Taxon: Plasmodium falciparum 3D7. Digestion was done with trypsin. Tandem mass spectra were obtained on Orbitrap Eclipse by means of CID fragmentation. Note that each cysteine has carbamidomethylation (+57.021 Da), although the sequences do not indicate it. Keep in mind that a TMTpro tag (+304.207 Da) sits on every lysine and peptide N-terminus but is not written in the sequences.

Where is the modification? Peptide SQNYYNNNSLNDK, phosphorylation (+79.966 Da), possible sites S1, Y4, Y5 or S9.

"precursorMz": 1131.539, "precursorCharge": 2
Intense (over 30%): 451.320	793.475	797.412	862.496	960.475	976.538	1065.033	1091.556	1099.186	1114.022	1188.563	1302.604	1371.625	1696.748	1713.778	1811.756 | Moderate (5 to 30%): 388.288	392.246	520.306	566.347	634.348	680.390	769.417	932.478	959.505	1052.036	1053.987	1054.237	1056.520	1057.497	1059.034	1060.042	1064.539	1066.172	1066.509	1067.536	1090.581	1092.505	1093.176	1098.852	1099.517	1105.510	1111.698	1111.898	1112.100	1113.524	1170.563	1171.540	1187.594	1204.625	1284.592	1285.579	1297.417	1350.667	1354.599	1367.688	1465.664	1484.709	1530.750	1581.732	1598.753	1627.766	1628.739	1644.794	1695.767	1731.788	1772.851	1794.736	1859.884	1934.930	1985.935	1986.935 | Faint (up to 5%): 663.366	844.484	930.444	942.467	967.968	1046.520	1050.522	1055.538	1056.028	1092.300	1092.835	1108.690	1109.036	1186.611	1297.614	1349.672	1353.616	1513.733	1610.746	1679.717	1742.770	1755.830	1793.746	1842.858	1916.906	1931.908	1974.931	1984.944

The modified site is S9, giving SQNYYNNNS[Phospho]LNDK. Putting the modification on S9 matches b5+ at 960.475, b7+ at 1188.563 and b8+ at 1302.604; putting it on Y5 does not. The ions b4+ at 797.412, b5+ at 960.475 and b8+ at 1302.604 fit S9 and not Y4. S9 accounts for b4+ at 797.412, b5+ at 960.475 and b8+ at 1302.604, which S1 cannot do.

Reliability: near certain, 99%
Ions assigned:
392.246 → b1+
451.320 → y1+
520.306 → b2+
566.347 → y2+
634.348 → b3+
663.366 → y3-NH3+
680.390 → y3+
769.417 → a4+
793.475 → y4+
797.412 → b4+
862.496 → y5-H3PO4+
932.478 → a5+
942.467 → b5-H2O+
960.475 → b5+
976.538 → y6-H3PO4+
1057.497 → b6-NH3+
1090.581 → y7-H3PO4+
1171.540 → b7-NH3+
1188.563 → b7+
1204.625 → y8-H3PO4+
1284.592 → b8-H2O+
1285.579 → b8-NH3+
1302.604 → b8+
1367.688 → y9-H3PO4+
1371.625 → b9-H3PO4+
1465.664 → y9+
1484.709 → b10-H3PO4+
1530.750 → y10-H3PO4+
1598.753 → b11-H3PO4+
1628.739 → y10+
1644.794 → y11-H3PO4+
1679.717 → b11-NH3+
1713.778 → b12-H3PO4+
1742.770 → y11+
1772.851 → y12-H3PO4+
1793.746 → b12-H2O+
1794.736 → b12-NH3+
1811.756 → b12+